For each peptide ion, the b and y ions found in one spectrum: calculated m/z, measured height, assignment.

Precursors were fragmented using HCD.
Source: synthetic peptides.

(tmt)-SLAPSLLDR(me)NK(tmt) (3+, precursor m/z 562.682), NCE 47
```text
317.202 | 63 (b1)
330.721 | 26 (y3(2+))
376.276 | 26 (y1)
388.235 | 3 (y4(2+))
430.286 | 63 (b2)
490.319 | 40 (y2)
501.323 | 100 (b3)
593.361 | 13 (y8(2+))
598.376 | 4 (b4)
628.880 | 5 (y9(2+))
660.435 | 6 (y3)
685.408 | 41 (b5)
798.492 | 11 (b6)
1026.603 | 3 (b8)
1088.662 | 4 (y7)
1185.715 | 15 (y8)
1256.752 | 3 (y9)
```

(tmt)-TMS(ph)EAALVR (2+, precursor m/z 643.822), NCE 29
```text
175.119 | 100 (y1)
274.187 | 18 (y2)
331.218 | 28 (b1)
387.271 | 25 (y3)
458.309 | 23 (y4)
462.258 | 14 (b2)
529.346 | 43 (y5)
658.388 | 49 (y6)
758.299 | 8 (b4)
829.336 | 13 (b5)
900.374 | 24 (b6)
1013.458 | 16 (b7)
1112.526 | 11 (b8)
```

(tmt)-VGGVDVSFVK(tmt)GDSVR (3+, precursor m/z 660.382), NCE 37
```text
175.119 | 71 (y1)
274.187 | 3 (y2)
329.239 | 35 (b1)
361.219 | 95 (y3)
386.260 | 14 (b2)
443.282 | 14 (b3)
445.766 | 6 (y6(2+))
476.246 | 4 (y4)
495.301 | 7 (y7(2+))
533.268 | 16 (y5)
542.350 | 15 (b4)
568.835 | 9 (y8(2+))
657.377 | 100 (b5)
661.885 | 92 (y10(2+))
719.399 | 9 (y11(2+))
723.940 | 15 (b10(2+))
752.450 | 6 (b11(2+))
756.445 | 15 (b6)
768.933 | 3 (y12(2+))
797.444 | 10 (y13(2+))
809.964 | 70 (b12(2+))
825.954 | 52 (y14(2+))
843.477 | 17 (b7)
853.480 | 18 (b13(2+))
890.526 | 12 (y6)
903.014 | 28 (b14(2+))
989.594 | 7 (y7)
990.546 | 11 (b8)
1089.614 | 7 (b9)
1136.662 | 4 (y8)
1223.695 | 10 (y9)
1322.763 | 3 (y10)
1437.790 | 5 (y11)
1650.901 | 3 (y14)
```

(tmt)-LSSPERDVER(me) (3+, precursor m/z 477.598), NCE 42
```text
189.135 | 100 (y1)
318.177 | 12 (y2)
343.254 | 24 (b1)
344.690 | 21 (y5(2+))
409.212 | 1 (y6(2+))
417.246 | 44 (y3)
430.286 | 38 (b2)
450.261 | 5 (b6(2+))
457.738 | 9 (y7(2+))
501.254 | 6 (y8(2+))
507.775 | 29 (b7(2+))
517.318 | 72 (b3)
532.273 | 30 (y4)
544.770 | 16 (y9(2+))
557.309 | 4 (b8(2+))
621.830 | 8 (b9(2+))
743.414 | 9 (b5)
1088.533 | 3 (y9)
```

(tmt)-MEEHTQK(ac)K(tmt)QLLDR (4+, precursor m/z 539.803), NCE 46
```text
175.119 | 94 (y1)
290.146 | 10 (y2)
361.211 | 38 (b1)
378.681 | 26 (b4(2+))
403.230 | 14 (y3)
429.205 | 13 (b5(2+))
490.253 | 87 (b2)
493.234 | 3 (b6(2+))
501.319 | 12 (y6(2+))
504.946 | 4 (b8(3+))
516.314 | 12 (y4)
578.287 | 1 (b7(2+))
586.372 | 12 (y7(2+))
619.296 | 100 (b3)
644.373 | 10 (y5)
650.401 | 6 (y8(2+))
700.925 | 9 (y9(2+))
756.355 | 7 (b4)
985.461 | 2 (b6)
```

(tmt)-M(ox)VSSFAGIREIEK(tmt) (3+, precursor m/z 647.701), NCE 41
```text
253.163 | 11 (y2(2+))
376.276 | 100 (y1)
377.206 | 19 (b1)
452.277 | 14 (y5(2+))
476.274 | 8 (b2)
505.318 | 90 (y2)
508.819 | 6 (y6(2+))
537.329 | 11 (y7(2+))
563.306 | 6 (b3)
572.848 | 11 (y8(2+))
618.402 | 67 (y3)
646.382 | 40 (y9(2+))
650.338 | 16 (b4)
689.898 | 38 (y10(2+))
718.892 | 6 (b11(2+))
733.414 | 91 (y11(2+))
747.445 | 73 (y4)
782.948 | 59 (y12(2+))
797.406 | 14 (b5)
868.444 | 9 (b6)
903.546 | 7 (y5)
925.465 | 18 (b7)
1073.652 | 7 (y7)
1144.689 | 7 (y8)
1378.789 | 5 (y10)
1465.821 | 7 (y11)
```

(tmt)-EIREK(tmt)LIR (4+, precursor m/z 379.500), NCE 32
```text
175.119 | 23 (y1)
288.203 | 7 (y2)
314.703 | 5 (b3(2+))
348.568 | 2 (y6(3+))
359.213 | 53 (b1)
372.238 | 7 (b5(3+))
386.262 | 100 (y7(3+))
401.287 | 11 (y3)
409.932 | 14 (b6(3+))
444.297 | 27 (y5(2+))
447.627 | 18 (b7(3+))
472.297 | 16 (b2)
614.395 | 1 (b6(2+))
```